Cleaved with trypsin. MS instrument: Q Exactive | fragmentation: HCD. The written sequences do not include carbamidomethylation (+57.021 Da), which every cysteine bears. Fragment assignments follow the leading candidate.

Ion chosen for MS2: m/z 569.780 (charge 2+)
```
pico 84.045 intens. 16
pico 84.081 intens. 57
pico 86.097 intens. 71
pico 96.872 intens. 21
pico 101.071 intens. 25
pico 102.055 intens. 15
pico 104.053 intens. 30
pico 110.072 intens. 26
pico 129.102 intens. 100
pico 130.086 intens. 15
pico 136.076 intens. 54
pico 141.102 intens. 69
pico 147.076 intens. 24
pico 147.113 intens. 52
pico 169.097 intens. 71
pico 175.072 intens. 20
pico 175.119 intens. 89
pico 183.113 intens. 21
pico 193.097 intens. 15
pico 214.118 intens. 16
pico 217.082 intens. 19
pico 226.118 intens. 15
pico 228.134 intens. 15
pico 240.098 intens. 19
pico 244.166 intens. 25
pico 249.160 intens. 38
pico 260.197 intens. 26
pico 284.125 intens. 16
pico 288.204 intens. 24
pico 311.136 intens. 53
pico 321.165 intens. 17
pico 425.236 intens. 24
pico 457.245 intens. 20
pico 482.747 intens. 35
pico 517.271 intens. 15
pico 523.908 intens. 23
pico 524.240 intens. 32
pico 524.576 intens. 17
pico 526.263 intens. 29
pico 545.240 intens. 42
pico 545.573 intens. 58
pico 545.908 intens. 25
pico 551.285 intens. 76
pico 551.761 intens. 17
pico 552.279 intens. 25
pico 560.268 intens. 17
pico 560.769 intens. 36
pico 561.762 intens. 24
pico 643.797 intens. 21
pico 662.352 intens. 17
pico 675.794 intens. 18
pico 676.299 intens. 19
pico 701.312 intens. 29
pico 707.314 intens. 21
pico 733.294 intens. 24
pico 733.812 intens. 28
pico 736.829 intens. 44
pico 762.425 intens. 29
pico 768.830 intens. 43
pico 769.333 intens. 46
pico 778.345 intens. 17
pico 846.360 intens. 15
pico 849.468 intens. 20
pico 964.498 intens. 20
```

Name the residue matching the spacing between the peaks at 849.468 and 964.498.
The gap is 115.030, which matches aspartate (D), residue mass 115.027.

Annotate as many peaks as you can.
175.119 y_1 +R | 762.425 y_7 | 849.468 y_8 +S | 425.236 y_8²⁺ | 964.498 y_9 +D | 482.747 y_9²⁺ | 526.263 y_10²⁺ +S | 175.072 b_2 +SS | 147.076 a_2 | 560.769 p-H2O²⁺ | 84.081 immonium K-NH3 | 86.097 immonium L/I | 104.053 immonium M

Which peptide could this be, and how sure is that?
SSDSGSAMLKR - firm